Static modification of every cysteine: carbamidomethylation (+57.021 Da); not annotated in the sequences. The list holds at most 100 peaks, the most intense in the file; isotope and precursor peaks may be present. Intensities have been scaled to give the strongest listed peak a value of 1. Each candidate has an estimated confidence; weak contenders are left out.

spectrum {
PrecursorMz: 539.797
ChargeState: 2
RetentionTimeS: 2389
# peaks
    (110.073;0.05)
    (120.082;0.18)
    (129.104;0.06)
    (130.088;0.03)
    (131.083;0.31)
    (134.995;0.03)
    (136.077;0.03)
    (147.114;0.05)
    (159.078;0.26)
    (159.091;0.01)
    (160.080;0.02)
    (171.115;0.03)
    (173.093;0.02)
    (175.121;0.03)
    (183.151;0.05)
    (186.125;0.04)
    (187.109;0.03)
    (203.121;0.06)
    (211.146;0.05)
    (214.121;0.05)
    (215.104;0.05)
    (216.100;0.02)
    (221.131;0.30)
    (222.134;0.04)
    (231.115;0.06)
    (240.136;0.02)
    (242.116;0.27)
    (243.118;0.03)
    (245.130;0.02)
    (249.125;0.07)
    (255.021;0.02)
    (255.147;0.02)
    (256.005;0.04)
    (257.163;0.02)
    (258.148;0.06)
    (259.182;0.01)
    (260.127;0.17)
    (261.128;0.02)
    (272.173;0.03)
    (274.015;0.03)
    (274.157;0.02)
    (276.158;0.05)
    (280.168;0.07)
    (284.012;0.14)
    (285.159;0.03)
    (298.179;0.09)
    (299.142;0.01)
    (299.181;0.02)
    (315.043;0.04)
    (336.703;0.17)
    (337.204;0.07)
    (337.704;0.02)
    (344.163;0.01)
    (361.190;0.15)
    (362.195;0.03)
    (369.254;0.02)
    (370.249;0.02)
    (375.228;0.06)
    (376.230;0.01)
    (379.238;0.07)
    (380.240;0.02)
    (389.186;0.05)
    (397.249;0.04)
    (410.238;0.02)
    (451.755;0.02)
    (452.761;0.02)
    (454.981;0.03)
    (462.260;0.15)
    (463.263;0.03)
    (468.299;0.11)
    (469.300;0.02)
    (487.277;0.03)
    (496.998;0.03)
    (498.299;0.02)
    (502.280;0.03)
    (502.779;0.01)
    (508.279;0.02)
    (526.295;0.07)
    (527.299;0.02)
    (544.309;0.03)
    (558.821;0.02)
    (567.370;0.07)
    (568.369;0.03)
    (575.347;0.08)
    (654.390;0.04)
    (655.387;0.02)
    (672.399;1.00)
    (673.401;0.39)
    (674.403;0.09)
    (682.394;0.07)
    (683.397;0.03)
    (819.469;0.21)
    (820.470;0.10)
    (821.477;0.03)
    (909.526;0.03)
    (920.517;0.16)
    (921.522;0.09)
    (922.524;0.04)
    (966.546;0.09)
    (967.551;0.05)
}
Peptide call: SATFPLSVQ[Deamidated]K (confidence 99%)
Formula: C49H79N11O16
Calculated mass: 1077.5706 Da
Backbone bonds with an ion: 8 of 9
Neutral mass: 1077.579 Da
Residues whose order the peaks leave open: S1-A2
What each peak is:
| m/z | ion |
|---|---|
| 672.399 | y6 |
| 673.401 | y6 iso1 |
| 131.083 | a2 |
| 221.131 | int. TF-CO |
| 242.116 | b3-H2O |
| 159.078 | b2 |
| 819.469 | y7 |
| 120.082 | immonium F |
| 336.703 | y6++ |
| 260.127 | b3 |
| 920.517 | y8 |
| 462.260 | y4 |
| 820.470 | y7 iso1 |
| 674.403 | y6 iso2 |
| 298.179 | int. PLS |
| 921.522 | y8 iso1 |
| 575.347 | y5 |
| 249.125 | int. TF |
| 280.168 | int. PLS-H2O |
| 526.295 | int. PLSVQ[Deamidated] |
| 337.204 | y6++ iso1 |
| 231.115 | int. TF-H2O |
| 375.228 | y3 |
| 258.148 | y2-H2O |
| 129.104 | y1-H2O |
| 276.158 | y2 |
| 147.114 | y1 |
| 389.186 | b4-H2O |
| 183.151 | int. PL-CO |
| 211.146 | int. PL |
| 654.390 | y6-H2O |
| 397.249 | int. PLSV |
| 222.134 | int. TF-CO iso1 |
| 922.524 | y8 iso2 |
| 463.263 | y4 iso1 |
| 821.477 | y7 iso2 |
| 130.088 | y1-NH3 |
| 243.118 | b3-H2O iso1 |
| 187.109 | int. SV |
| 487.277 | y9-H2O++ |
| 261.128 | b3 iso1 |
| 451.755 | y8-H2O++ |
| 410.238 | y7++ |
| 173.093 | int. AT |
| 527.299 | int. PLSVQ[Deamidated] iso1 |
| 299.181 | int. PLS iso1 |
| 245.130 | int. FP |
| 160.080 | b2 iso1 |
| 337.704 | y6++ iso2 |
| 376.230 | y3 iso1 |

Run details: Material from Homo sapiens was analysed. Peptides were fragmented with HCD.